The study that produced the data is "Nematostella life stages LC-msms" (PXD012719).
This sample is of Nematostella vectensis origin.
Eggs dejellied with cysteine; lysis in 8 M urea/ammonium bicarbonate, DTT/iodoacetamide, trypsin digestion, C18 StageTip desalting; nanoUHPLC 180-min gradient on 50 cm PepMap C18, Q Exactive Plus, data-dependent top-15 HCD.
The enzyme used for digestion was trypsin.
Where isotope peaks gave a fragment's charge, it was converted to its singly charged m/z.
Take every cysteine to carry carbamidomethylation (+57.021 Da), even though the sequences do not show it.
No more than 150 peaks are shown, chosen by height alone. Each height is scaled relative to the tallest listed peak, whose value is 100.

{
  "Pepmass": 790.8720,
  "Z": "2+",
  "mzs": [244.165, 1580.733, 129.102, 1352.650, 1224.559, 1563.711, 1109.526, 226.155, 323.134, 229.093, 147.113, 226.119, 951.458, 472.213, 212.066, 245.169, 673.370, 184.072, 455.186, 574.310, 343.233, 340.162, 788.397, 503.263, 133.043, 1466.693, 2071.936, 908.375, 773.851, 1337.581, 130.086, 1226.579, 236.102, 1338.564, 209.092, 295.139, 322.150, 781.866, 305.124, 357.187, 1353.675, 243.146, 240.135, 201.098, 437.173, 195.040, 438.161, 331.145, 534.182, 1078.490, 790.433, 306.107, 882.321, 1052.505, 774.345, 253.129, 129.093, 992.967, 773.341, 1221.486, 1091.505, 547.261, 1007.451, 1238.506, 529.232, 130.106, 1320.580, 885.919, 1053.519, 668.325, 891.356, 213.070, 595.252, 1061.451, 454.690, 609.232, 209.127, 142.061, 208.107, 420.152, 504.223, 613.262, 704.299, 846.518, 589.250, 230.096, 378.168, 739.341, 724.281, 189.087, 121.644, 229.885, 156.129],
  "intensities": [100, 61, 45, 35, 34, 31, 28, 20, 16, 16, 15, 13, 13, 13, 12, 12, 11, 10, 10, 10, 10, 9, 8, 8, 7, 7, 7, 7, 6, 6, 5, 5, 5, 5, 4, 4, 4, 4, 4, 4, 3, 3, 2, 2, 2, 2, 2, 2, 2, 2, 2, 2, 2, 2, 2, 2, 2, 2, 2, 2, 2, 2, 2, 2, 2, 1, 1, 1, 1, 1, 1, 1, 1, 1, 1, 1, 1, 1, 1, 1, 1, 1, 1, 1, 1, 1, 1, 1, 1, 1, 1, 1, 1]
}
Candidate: NNKDGTYDVACVPK (secure)
Modified residues: only the fixed ones
Chemical formula: C66H105N19O24S
Calculated mass: 1579.7301 Da
Bonds covered: 13 of 13
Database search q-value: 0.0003
Source protein: Calponin-homology (CH) domain-containing protein (NEMVEDRAFT_v1g239614, A7RNL3)
Observed mass: 1579.729 Da
Order not fixed by the main ion series: none
Fragment annotation: y2 at 244.17, parent at 1580.73, y1-H2O at 129.10, y12 at 1352.65, y11 at 1224.56, y10 at 1109.53, y2-H2O at 226.16, b2 at 229.09, y1 at 147.11, y8 at 951.46, b4 at 472.21, b2-NH3 at 212.07, y2 M+1 at 245.17, y6 at 673.37, b4-NH3 at 455.19, y5 at 574.31, y3 at 343.23, b3-NH3 at 340.16, y7 at 788.40, y4 at 503.26, immonium C(cam) at 133.04, y13 at 1466.69, b8 at 908.38, b12 at 1337.58, y1-NH3 at 130.09, parent-H2O++ at 781.87, b3 at 357.19, internal NK at 243.15, a2 at 201.10, internal VAC at 331.15, b10 at 1078.49, y9 at 1052.51, b11-NH3 at 1221.49, y10-H2O at 1091.51, b9 at 1007.45, b11 at 1238.51, b5 at 529.23, y1-H2O M+1 at 130.11, y12-NH3++ at 668.33, b8-NH3 at 891.36, b2-NH3 M+1 at 213.07, b10-NH3 at 1061.45, b8++ at 454.69, b9++ at 504.22, b6-NH3 at 613.26, b2 M+1 at 230.10, internal YDV at 378.17